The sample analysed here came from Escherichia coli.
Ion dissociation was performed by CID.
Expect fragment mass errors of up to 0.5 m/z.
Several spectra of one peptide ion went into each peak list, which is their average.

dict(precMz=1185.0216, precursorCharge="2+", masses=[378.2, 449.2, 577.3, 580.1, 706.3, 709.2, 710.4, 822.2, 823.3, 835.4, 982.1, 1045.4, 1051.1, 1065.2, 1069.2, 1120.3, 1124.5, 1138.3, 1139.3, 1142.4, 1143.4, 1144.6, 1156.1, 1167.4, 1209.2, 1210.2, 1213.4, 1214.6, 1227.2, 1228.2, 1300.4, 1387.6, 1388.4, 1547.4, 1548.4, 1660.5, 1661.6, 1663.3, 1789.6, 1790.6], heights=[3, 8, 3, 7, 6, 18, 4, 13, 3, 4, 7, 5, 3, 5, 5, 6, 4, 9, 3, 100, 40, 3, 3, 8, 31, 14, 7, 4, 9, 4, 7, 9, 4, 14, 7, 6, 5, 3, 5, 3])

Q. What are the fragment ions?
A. 577.3 -> y5, 706.3 -> y6 +E, 835.4 -> y7 +E, 1045.4 -> y9 +PL, 1142.4 -> y10 +P, 1213.4 -> y11 +A, 1300.4 -> y12 +S, 1387.6 -> y13 +S, 1547.4 -> y14 +C[Carbamidomethyl], 1660.5 -> y15 +I, 1789.6 -> y16 +E, 449.2 -> b4, 580.1 -> b5 +M, 709.2 -> b6 +E, 822.2 -> b7 +I, 982.1 -> b8 +C[Carbamidomethyl], 1069.2 -> b9 +S, 1156.1 -> b10 +S, 1227.2 -> b11 +A, 1124.5 -> y10-18, 1051.1 -> b9-18, 1138.3 -> b10-18, 1209.2 -> b11-18, 823.3 -> b7 isotope, 1139.3 -> b10-18 isotope, 1143.4 -> y10 isotope, 1210.2 -> b11-18 isotope, 1214.6 -> y11 isotope, 1228.2 -> b11 isotope, 1388.4 -> y13 isotope, 1548.4 -> y14 isotope, 1661.6 -> y15 isotope, 1790.6 -> y16 isotope

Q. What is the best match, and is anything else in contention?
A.
1. C[Pyro-carbamidomethyl]PHAMEIC[Carbamidomethyl]SSAPPLEEFTPGR (prob. 99%)

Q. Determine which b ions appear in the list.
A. b4, b5, b6, b7, b8, b9, b10 and b11.

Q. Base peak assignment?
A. The identity of the m/z 1142.4 peak is y10: the last 10 residues (PPLEEFTPGR), charge 1+.